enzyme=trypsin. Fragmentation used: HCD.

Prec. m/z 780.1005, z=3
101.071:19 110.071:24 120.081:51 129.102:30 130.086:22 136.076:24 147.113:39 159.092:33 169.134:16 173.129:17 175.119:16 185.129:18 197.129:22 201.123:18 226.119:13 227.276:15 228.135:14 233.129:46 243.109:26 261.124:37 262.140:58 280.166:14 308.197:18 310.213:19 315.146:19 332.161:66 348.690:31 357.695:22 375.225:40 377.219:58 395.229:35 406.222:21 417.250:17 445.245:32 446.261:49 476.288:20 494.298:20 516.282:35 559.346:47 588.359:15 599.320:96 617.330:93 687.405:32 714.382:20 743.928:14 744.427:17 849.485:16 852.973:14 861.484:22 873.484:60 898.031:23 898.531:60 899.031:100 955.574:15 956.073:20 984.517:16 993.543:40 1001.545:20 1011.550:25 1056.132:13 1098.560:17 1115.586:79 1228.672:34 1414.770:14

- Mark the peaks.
  101.071 is Q immonium | 129.102 is y1-H2O | 130.086 is y1-NH3 | 136.076 is Y immonium | 147.113 is y1 | 159.092 is W immonium | 173.129 is int. LS-CO | 185.129 is int. AL | 201.123 is int. LS | 228.135 is int. IN | 233.129 is a2 | 243.109 is int. NQ | 261.124 is b2 | 262.140 is y2 | 308.197 is int. PPL | 315.146 is int. QW | 332.161 is b3 | 375.225 is y3 | 395.229 is int. PPLS | 417.250 is a4 | 445.245 is b4 | 446.261 is y4 | 494.298 is int. PPLSV | 516.282 is b5 | 559.346 is y5 | 599.320 is b6-H2O | 617.330 is b6 | 687.405 is y6 | 714.382 is b7 | 852.973 is y15-NH3(2+) | 861.484 is y15(2+) | 873.484 is y7 | 984.517 is y8-NH3 | 993.543 is b10-H2O | 1001.545 is y8 | 1011.550 is b10 | 1098.560 is y9-NH3 | 1115.586 is y9 | 1228.672 is y10 | 1414.770 is y12

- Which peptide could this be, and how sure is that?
  #1 PYALATPPLSVINQWQLALDK, 99%